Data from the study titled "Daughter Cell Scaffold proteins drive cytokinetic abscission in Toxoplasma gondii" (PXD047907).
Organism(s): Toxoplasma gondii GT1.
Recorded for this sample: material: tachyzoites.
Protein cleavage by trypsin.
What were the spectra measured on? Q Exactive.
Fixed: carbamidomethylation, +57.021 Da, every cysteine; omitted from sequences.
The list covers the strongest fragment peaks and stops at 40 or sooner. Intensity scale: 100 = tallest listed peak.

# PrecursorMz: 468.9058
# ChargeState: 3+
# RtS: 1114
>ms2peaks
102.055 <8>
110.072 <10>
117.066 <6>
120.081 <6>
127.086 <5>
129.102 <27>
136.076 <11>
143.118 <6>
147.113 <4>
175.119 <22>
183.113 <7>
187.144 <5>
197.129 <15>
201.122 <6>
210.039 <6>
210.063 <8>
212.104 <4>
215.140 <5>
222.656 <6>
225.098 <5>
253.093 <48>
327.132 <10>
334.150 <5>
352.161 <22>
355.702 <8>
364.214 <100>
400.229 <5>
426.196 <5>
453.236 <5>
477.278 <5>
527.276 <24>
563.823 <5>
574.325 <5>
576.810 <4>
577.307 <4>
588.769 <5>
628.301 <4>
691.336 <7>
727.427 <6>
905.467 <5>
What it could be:
1) DHVPNDPGELRR [0.90]
Modifications: none
Chemical formula: C58H93N21O20
Theoretical neutral mass: 1403.6906 Da
Bond coverage: 5 of 11
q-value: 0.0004
From protein: Protein phosphatase 2C domain-containing protein (TGGT1_201520, A0A125YGU4)
Organism: Toxoplasma gondii
Matched peaks:
175.119 y1
222.656 y3^2+
727.427 y6
364.214 y6^2+
527.276 y9^2+
576.810 y10^2+
253.093 b2
352.161 b3
355.702 y6-17^2+
334.150 b3-18
225.098 a2
197.129 VP internal
212.104 PN internal
327.132 PND internal
426.196 VPND internal
102.055 immonium E
110.072 immonium H
577.307 y10^2+ iso1